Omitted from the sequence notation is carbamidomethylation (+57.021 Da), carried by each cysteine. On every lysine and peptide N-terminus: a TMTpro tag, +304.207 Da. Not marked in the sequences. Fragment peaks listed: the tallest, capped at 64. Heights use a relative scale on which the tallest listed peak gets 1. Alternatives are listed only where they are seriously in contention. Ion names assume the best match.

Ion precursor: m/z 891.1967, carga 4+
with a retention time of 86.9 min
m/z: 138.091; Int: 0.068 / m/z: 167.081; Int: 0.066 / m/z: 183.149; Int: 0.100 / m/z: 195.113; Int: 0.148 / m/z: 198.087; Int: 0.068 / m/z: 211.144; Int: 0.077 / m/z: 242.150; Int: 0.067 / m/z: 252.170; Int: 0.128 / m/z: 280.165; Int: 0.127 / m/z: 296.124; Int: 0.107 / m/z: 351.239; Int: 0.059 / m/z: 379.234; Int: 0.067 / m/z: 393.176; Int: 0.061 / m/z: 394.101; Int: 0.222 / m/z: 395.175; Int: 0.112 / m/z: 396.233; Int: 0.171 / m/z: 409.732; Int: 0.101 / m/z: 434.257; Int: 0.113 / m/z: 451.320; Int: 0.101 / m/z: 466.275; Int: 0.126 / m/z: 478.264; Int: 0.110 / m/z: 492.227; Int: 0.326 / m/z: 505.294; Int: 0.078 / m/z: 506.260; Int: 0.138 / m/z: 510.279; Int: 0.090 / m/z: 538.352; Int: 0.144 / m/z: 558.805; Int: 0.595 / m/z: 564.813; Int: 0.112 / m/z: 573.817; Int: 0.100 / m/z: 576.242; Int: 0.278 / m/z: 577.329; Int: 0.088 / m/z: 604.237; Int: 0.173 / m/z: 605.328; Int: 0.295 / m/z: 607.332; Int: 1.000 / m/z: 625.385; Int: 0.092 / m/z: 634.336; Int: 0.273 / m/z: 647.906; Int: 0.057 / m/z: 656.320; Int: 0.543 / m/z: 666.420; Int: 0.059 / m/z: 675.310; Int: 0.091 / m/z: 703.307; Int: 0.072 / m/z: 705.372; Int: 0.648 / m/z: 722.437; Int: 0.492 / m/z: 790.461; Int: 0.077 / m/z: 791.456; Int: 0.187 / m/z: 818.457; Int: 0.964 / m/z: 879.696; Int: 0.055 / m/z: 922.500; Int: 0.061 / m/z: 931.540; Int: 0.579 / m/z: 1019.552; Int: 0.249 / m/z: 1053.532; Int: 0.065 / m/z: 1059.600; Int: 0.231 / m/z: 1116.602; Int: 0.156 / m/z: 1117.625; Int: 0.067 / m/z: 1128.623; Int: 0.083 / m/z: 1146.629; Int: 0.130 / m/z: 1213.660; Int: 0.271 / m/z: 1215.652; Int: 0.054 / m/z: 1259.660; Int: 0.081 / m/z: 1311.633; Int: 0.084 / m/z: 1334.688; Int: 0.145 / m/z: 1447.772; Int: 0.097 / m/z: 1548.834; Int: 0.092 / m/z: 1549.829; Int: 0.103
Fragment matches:
m/z 451.32: y1+ +K
m/z 538.35: y2+ +S
m/z 625.39: y3+ +S
m/z 722.44: y4+ +P
m/z 1311.63: y9+
m/z 656.32: y9++
m/z 434.26: b1+ +E
m/z 505.29: b2+ +A
m/z 634.34: b3+ +E
m/z 705.37: b4+ +A
m/z 818.46: b5+ +L
m/z 931.54: b6+ +L
m/z 1059.60: b7+ +Q
m/z 1146.63: b8+ +S
m/z 1334.69: b10+ +MG
m/z 1447.77: b11+ +L
m/z 1548.83: b12+ +T
m/z 791.46: y5-H3PO4+
m/z 396.23: y5-H3PO4++
m/z 922.50: y6-H3PO4+
m/z 1019.55: y7-H3PO4+
m/z 510.28: y7-H3PO4++
m/z 1116.60: y8-H3PO4+
m/z 558.81: y8-H3PO4++
m/z 1213.66: y9-H3PO4+
m/z 607.33: y9-H3PO4++
m/z 1128.62: b8-H2O+
m/z 1259.66: b9-H2O+
m/z 790.46: a5+
m/z 183.15: internal PI-CO
m/z 195.11: internal PP
m/z 211.14: internal PI
m/z 242.15: internal LQ
m/z 394.10: internal PES(ph)
m/z 604.24: internal PES(ph)PI
m/z 703.31: internal PES(ph)PIV
m/z 1549.83: b12+ iso1
Matches:
  EAEALLQSMGLTPES(ph)PIVPPPMS(ph)PSSK [0.90]
  EAEALLQSMGLT(ph)PESPIVPPPMS(ph)PSSK [0.10]
Modifications: phosphorylation on S15 and phosphorylation on S23
Chemical formula: C138[13C]14H253N31[15N]4O53P2S2
Monoisotopic mass: 3560.7446 Da
Mass error: +3.7 ppm
Bonds covered: 16 of 26
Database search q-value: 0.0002
Protein: Isoform 2B of Cytoplasmic dynein 1 intermediate chain 2 (DYNC1I2, Q13409-2)
Location: 59-85
Taxon: Homo sapiens
Precursor neutral mass: 3560.758 Da
Residues whose order the peaks leave open: M9-G10, P13-V18, P19-S23

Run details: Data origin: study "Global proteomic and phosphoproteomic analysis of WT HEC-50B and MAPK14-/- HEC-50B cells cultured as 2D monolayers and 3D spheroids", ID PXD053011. Organism(s): Homo sapiens. The protease here was trypsin. The instrument was Orbitrap Exploris 480, and the fragmentation method was HCD.